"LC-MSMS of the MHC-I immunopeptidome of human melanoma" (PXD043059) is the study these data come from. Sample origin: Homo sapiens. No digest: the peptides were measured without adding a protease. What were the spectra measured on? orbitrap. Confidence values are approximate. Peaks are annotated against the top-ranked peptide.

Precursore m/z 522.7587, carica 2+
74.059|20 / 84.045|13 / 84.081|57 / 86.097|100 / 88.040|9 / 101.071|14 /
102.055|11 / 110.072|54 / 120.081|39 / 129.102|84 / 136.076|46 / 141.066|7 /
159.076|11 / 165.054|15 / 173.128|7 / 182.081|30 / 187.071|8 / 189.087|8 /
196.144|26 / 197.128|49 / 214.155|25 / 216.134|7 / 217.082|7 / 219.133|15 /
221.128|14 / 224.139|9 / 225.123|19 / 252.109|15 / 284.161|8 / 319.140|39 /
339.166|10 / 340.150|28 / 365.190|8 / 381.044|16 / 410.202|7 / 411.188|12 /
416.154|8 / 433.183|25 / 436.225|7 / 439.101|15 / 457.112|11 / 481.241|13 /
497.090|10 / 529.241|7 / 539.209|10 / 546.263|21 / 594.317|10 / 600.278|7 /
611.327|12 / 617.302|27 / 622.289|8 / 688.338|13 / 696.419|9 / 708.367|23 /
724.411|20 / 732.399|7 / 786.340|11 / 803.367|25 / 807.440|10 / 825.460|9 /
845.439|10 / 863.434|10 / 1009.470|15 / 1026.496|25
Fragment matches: 182.081: y_1, 319.140: y_2, 433.183: y_3, 546.263: y_4, 617.302: y_5, 688.338: y_6, 803.367: y_7, 863.434: b_8, 416.154: y_3-NH3, 529.241: y_4-NH3, 600.278: y_5-NH3, 786.340: y_7-NH3, 224.139: b_2-H2O, 225.123: b_2-NH3, 339.166: b_3-H2O, 340.150: b_3-NH3, 410.202: b_4-H2O, 411.188: b_4-NH3, 481.241: b_5-H2O, 594.317: b_6-H2O, 708.367: b_7-H2O, 101.071: a_1, 214.155: a_2, 159.076: int. DA-CO, 187.071: int. DA, 252.109: int. NH, 365.190: int. INH, 84.045: imm. Q-NH3, 86.097: imm. L/I, 88.040: imm. D, 110.072: imm. H, 136.076: imm. Y
Potential peptides: {"QLDAAINHY": "99%"}
Elemental formula: C46H69N13O15 | Calculated mass: 1043.5036 Da | Bonds covered: 7 of 8 | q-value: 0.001 | Residues whose order the peaks leave open: Q1-L2